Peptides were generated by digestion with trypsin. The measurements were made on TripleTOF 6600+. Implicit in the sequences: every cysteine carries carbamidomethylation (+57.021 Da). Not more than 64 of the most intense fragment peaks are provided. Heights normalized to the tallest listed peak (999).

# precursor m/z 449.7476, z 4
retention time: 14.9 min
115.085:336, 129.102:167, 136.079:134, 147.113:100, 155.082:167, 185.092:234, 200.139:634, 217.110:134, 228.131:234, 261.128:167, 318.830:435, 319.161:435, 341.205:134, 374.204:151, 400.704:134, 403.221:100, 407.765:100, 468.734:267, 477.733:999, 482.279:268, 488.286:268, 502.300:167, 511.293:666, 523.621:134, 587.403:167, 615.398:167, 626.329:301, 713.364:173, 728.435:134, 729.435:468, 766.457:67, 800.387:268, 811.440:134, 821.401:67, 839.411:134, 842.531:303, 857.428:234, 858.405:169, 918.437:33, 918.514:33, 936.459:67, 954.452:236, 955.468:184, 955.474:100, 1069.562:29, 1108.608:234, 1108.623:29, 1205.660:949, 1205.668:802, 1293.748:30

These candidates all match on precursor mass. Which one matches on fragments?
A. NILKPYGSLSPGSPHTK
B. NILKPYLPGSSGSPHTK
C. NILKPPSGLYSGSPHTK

Choice B, NILKPYLPGSSGSPHTK.

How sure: 99%
Marked peaks: 147.113 is y1+ +K; 482.279 is y4+ +PHT; 626.329 is y6+ +GS; 713.364 is y7+ +S; 800.387 is y8+ +S; 400.704 is y8++; 857.428 is y9+ +G; 954.452 is y10+ +P; 477.733 is y10++; 318.830 is y10+++; 523.621 is y15+++; 228.131 is b2+ +NI; 729.435 is b6+; 129.102 is y1-H2O+; 839.411 is y9-H2O+; 936.459 is y10-H2O+; 468.734 is y10-H2O++; 200.139 is a2+; 155.082 is internal-PG; 185.092 is internal-SP; 136.079 is Y immonium